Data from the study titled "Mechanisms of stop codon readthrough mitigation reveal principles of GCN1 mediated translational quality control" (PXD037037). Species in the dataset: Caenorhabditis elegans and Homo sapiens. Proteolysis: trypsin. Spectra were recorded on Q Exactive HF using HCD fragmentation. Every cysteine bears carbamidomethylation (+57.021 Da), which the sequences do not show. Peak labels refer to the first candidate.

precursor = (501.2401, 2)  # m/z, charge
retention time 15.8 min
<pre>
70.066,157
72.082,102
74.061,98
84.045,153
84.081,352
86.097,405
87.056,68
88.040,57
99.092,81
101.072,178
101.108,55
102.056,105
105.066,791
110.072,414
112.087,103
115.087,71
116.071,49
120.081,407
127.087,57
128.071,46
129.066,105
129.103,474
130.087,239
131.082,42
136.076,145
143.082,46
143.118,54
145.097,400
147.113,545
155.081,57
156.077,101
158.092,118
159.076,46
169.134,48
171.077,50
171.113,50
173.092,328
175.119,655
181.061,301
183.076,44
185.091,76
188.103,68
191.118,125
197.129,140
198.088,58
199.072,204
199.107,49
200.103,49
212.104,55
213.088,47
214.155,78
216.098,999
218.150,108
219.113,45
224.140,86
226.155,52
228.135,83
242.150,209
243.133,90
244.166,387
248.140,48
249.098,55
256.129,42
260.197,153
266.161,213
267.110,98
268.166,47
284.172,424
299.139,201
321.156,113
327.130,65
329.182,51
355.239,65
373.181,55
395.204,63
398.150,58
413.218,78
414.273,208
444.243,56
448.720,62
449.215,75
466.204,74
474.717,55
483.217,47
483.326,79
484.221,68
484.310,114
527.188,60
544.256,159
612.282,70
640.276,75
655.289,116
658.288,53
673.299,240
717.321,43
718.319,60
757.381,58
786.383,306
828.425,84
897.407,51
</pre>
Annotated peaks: 216.10 -> b2; 147.11 -> y1; 129.10 -> y1-H2O; 284.17 -> y2; 110.07 -> imm H; 86.10 -> imm L/I; 84.08 -> imm K-NH3; 786.38 -> y6; 673.30 -> y5; 130.09 -> y1-NH3; 266.16 -> y2-H2O; 199.07 -> b2-NH3; 101.07 -> imm Q; 544.26 -> y4; 84.05 -> imm E-H2O; 655.29 -> y5-H2O; 102.06 -> imm E; 413.22 -> y3; 449.22 -> y7-NH3++; 188.10 -> a2; 395.20 -> y3-H2O; 448.72 -> y7-H2O++; 198.09 -> b2-H2O; 398.15 -> internal MEH; 101.11 -> imm K; 329.18 -> b3; 897.41 -> y7-NH3
Leading candidate: SQIEMEHK
Certainty: very high
Elemental formula: C41H68N12O15S
Calculated monoisotopic mass: 1000.4648 Da
Bond coverage: 6 of 7